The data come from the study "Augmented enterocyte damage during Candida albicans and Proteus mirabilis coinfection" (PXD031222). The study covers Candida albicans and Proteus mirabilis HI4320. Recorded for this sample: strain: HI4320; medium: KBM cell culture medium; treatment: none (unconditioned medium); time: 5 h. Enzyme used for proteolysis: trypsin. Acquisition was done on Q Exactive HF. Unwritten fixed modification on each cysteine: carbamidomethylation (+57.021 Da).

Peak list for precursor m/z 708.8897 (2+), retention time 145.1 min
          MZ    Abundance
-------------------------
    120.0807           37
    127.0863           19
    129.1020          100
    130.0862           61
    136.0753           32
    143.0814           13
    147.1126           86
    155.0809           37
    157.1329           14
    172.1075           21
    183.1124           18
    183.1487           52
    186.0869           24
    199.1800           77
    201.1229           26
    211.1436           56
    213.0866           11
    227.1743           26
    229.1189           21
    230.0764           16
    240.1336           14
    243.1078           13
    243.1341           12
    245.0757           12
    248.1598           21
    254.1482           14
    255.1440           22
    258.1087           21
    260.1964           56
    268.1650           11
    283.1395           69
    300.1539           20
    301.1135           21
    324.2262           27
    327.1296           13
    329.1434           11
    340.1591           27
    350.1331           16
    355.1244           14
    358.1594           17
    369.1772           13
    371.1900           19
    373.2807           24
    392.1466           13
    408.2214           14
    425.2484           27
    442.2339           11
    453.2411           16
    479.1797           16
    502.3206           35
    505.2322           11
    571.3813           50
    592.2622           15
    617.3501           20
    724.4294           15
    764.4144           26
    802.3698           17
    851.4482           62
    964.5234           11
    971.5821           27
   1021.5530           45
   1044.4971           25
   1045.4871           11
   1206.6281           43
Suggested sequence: IPGQGLSFDELLK
Probability: 99%
Not ruled out: n/a
Monoisotopic mass: 1415.7660 Da
Bonds covered: 11 of 12
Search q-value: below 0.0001
Measured neutral mass: 1415.765 Da
Residues whose order the peaks leave open: I1-P2
Ion assignments: 120.08 = imm. F; 129.10 = y1-H2O+; 130.09 = y1-NH3+; 147.11 = y1+; 183.15 = a2+; 211.14 = b2+; 243.11 = internal GQG; 260.20 = y2+; 268.17 = b3+; 283.14 = internal PGQ; 340.16 = internal PGQG; 350.13 = internal SFD; 358.16 = internal DEL; 373.28 = y3+; 392.15 = internal FDE; 425.25 = a5+; 453.24 = b5+; 479.18 = internal SFDE; 502.32 = y4+; 617.35 = y5+; 764.41 = y6+; 851.45 = y7+; 964.52 = y8+; 1021.55 = y9+; 1044.50 = b10+; 1206.63 = y11+